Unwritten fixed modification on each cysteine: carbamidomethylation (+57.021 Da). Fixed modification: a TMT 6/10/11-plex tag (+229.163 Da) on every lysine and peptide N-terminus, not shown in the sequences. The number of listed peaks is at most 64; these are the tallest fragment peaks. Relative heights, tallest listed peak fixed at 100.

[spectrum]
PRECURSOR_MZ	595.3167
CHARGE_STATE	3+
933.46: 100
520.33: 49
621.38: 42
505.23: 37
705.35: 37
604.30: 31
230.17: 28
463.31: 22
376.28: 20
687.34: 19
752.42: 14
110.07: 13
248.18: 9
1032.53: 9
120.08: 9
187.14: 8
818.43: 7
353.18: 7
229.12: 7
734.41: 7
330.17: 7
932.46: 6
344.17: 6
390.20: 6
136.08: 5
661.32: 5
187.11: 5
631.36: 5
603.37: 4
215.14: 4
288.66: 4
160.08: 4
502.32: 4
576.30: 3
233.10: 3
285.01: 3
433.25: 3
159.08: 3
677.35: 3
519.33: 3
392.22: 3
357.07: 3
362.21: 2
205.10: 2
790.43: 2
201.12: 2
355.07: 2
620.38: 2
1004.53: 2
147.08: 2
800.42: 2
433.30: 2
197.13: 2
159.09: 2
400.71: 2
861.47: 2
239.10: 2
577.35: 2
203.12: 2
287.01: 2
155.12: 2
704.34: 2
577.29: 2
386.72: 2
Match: CN[+0.9840]VTLDVMTGSK, probability 99%
PTMs: deamidation on N2
Calculated mass: 1782.9262 Da
Mass error: +1.2 ppm
Explained intensity: 80%
Protein: Endothelial cell-selective adhesion molecule (Esam, Q925F2)
Measured neutral mass: 1782.928 Da
Stretches of unproven order: none
Assigned peaks: 159.08: int(TG), 187.14: int(TL-CO), 197.13: int(TL-H2O), 201.12: int(VT), 205.10: int(MT-CO), 215.14: int(TL), 229.12: int(LD), 230.17: cleaved tag, 233.10: int(MT), 330.17: int(TLD), 362.21: a(1), 376.28: y(1), 390.20: b(1), 463.31: y(2), 502.32: y(3)-H2O, 505.23: b(2), 520.33: y(3), 576.30: a(3), 603.37: y(4)-H2O, 604.30: b(3), 621.38: y(4), 677.35: a(4), 687.34: b(4)-H2O, 705.35: b(4), 734.41: y(5)-H2O, 752.42: y(5), 790.43: a(5), 800.42: b(5)-H2O, 818.43: b(5), 933.46: b(6), 1004.53: a(7), 1032.53: b(7)

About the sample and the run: The specimen is from Mus musculus. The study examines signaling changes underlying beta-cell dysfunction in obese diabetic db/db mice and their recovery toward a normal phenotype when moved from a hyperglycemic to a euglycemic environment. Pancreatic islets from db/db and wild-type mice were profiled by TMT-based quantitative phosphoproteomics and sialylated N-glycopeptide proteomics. Experimental condition: strain: C57BL/6J; material: pancreatic islets.